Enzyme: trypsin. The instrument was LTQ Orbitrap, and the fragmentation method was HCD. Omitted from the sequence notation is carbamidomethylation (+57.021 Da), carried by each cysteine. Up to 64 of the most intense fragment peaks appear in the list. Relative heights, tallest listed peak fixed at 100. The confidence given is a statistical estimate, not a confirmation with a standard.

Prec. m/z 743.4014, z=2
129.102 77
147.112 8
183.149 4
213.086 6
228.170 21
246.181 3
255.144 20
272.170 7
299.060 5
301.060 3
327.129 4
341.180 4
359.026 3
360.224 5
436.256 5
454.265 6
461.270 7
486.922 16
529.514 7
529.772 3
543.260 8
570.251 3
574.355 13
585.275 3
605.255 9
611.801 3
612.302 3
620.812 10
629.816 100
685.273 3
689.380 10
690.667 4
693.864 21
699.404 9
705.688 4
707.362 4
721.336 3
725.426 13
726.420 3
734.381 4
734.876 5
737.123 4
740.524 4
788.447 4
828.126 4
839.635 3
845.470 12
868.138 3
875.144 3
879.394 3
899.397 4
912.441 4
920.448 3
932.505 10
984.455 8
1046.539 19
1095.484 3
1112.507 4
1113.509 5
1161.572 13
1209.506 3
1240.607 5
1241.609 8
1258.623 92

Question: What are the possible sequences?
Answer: VKPDNSGVDLTNVK, probability 0.99

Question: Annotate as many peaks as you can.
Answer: 129.102 [y1-H2O], 147.112 [y1], 213.086 [int PD], 228.170 [b2], 246.181 [y2], 327.129 [int PDN], 341.180 [int KPD], 360.224 [y3], 461.270 [y4], 570.251 [int PDNSGV], 574.355 [y5], 611.801 [b12-H2O^2+], 612.302 [b12-NH3^2+], 620.812 [b12^2+], 629.816 [y12^2+], 689.380 [y6], 693.864 [y13^2+], 734.876 [p-NH3^2+], 788.447 [y7], 845.470 [y8], 912.441 [b9], 932.505 [y9], 1046.539 [y10], 1161.572 [y11], 1240.607 [b12], 1241.609 [y12-NH3], 1258.623 [y12]

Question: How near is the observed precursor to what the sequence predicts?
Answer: We calculate m/z 743.3990, so the error is +3.2 ppm.

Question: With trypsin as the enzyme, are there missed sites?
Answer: The peptide contains none.

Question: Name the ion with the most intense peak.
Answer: m/z: 629.816 | Ion: y12^2+ | Description: the last 12 residues (PDNSGVDLTNVK), charge 2+

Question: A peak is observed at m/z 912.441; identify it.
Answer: Identity of m/z 912.441: b9 - the first 9 residues (VKPDNSGVD), charge 1+.